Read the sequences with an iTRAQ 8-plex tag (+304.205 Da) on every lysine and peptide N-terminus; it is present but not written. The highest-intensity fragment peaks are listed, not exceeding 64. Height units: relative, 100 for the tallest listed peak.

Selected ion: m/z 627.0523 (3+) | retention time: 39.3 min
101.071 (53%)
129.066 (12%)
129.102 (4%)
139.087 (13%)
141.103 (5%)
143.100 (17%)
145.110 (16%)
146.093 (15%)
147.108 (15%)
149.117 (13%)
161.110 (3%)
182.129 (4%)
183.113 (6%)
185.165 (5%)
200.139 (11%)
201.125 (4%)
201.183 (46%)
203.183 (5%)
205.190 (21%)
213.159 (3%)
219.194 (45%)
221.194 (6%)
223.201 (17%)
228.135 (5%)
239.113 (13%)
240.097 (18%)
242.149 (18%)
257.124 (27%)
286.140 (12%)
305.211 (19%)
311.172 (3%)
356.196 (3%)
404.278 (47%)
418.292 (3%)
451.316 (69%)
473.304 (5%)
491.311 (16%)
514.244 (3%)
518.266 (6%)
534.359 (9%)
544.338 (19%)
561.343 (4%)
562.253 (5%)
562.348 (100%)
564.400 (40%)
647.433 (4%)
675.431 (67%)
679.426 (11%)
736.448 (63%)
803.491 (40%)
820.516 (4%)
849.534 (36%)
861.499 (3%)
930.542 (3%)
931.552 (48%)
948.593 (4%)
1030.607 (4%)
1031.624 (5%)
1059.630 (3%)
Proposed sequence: VSAIQQVLGDLK, 99%
Formula: C70[13C]14H147N21[15N]2O24 | Precursor error: -2.6 ppm | Intensity explained: 68% | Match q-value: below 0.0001 | Source protein: Prefoldin subunit 4 (A0A3Q1EB55) | Measured neutral mass: 1878.135 Da | Stretches of unproven order: none
Peak assignments:
101.071 (53%) immonium Q
129.066 (12%) n/a
129.102 (4%) n/a
139.087 (13%) n/a
141.103 (5%) n/a
143.100 (17%) n/a
145.110 (16%) n/a
146.093 (15%) n/a
147.108 (15%) n/a
149.117 (13%) n/a
161.110 (3%) n/a
182.129 (4%) n/a
183.113 (6%) n/a
185.165 (5%) internal-VL-CO
200.139 (11%) internal-QV-CO
201.125 (4%) n/a
201.183 (46%) n/a
203.183 (5%) n/a
205.190 (21%) n/a
213.159 (3%) internal-VL
219.194 (45%) n/a
221.194 (6%) n/a
223.201 (17%) n/a
228.135 (5%) internal-QV
239.113 (13%) n/a
240.097 (18%) n/a
242.149 (18%) internal-IQ
257.124 (27%) internal-QQ
286.140 (12%) internal-LGD
305.211 (19%) whole tag
311.172 (3%) n/a
356.196 (3%) n/a
404.278 (47%) b1
418.292 (3%) n/a
451.316 (69%) y1
473.304 (5%) b2-H2O
491.311 (16%) b2
514.244 (3%) n/a
518.266 (6%) n/a
534.359 (9%) n/a
544.338 (19%) b3-H2O
561.343 (4%) n/a
562.253 (5%) n/a
562.348 (100%) b3
564.400 (40%) y2
647.433 (4%) a4
675.431 (67%) b4
679.426 (11%) y3
736.448 (63%) y4
803.491 (40%) b5
820.516 (4%) n/a
849.534 (36%) y5
861.499 (3%) n/a
930.542 (3%) n/a
931.552 (48%) b6
948.593 (4%) y6
1030.607 (4%) b7
1031.624 (5%) n/a
1059.630 (3%) y7-NH3

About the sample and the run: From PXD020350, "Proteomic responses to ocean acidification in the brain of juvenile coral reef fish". Species: Acanthochromis polyacanthus. Sample conditions: material: whole brain; time: juvenile, 5 weeks old; extract: protein, tryptic peptides, SCX fractionated; mixed channels: control and elevated CO2 (short-term, long-term, inter-generational) for sensitive and tolerant parental phenotypes. Digestion of the proteins employed trypsin. The measurements were made on Q Exactive HF.